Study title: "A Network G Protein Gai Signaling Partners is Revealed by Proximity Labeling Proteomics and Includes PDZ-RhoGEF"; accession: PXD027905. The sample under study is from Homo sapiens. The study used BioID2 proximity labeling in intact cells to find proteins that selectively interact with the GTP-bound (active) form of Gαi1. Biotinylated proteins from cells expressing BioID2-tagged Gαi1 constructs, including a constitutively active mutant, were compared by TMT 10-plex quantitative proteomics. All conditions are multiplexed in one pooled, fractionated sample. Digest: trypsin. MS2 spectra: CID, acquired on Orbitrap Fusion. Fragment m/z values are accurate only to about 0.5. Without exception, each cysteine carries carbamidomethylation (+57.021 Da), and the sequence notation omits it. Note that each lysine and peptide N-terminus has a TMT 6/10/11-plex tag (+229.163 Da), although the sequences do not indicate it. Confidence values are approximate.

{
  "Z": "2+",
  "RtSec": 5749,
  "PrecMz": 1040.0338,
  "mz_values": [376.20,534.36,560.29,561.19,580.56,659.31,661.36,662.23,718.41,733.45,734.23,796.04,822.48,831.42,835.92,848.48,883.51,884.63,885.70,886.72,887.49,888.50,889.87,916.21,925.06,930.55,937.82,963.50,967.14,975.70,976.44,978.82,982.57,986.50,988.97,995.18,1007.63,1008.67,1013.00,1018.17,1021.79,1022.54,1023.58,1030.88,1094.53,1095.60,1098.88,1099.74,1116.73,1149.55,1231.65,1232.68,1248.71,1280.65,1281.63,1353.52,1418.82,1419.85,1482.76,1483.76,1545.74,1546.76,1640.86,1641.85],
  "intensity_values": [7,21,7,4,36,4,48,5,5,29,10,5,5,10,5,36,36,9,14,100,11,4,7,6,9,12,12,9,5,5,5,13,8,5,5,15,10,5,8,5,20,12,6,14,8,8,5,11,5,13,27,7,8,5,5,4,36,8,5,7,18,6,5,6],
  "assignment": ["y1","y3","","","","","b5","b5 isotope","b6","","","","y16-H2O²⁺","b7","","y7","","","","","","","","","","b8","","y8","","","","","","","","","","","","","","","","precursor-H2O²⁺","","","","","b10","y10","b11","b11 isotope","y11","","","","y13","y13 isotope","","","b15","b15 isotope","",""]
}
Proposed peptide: TSGADGLVGEDGAADASK
Probability: 0.90
Other candidates: none close
Elemental formula: C80[13C]8H145N21[15N]2O34; Theoretical neutral mass: 2078.0533 Da; Precursor mass error: -0.1 ppm; Share of listed intensity explained: 37%; Protein match: Proline-rich protein 12 (PRR12, Q9ULL5); Protein positions: 655-672; Species: Homo sapiens; Residues whose order the peaks leave open: T1-D5, G9-E10, G12-D15, A16-S17